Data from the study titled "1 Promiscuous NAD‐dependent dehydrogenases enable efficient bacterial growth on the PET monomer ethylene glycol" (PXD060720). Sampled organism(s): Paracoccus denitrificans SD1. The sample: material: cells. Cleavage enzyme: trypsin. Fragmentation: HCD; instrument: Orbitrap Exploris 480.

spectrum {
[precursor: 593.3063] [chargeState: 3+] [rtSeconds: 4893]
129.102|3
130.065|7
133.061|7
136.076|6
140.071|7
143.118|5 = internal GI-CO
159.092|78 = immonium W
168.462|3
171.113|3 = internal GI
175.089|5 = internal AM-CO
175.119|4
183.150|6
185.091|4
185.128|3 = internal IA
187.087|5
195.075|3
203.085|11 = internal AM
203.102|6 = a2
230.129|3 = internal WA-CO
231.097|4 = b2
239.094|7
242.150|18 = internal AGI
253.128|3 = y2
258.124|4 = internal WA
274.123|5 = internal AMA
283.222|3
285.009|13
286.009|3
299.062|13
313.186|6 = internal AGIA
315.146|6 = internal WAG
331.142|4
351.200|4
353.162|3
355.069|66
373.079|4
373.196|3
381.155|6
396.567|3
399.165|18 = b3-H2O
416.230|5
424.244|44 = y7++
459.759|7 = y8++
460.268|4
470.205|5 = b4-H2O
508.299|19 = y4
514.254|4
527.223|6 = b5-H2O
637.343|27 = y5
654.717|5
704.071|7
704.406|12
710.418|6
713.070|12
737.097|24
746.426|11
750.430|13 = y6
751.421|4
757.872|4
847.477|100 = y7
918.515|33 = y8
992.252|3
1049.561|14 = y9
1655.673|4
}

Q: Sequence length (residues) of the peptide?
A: 16 residues.

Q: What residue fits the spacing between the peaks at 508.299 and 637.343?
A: The separation is 129.044, consistent with glutamate (E) at residue mass 129.043.

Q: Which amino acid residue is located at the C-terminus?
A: Histidine, symbol H.

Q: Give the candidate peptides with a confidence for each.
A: {"ETWAGIAMAPLEVRPH": "99%"}

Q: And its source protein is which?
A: Putative phosphohistidine phosphatase, SixA (Pden_0881, A1B0E8), residues 66 to 81.

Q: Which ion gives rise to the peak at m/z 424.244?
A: Ion y7++ is the peak at m/z 424.244: the last 7 residues (PLEVRPH), charge 2+.

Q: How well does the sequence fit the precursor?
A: The expected m/z is 593.3067, making the error -0.6 ppm.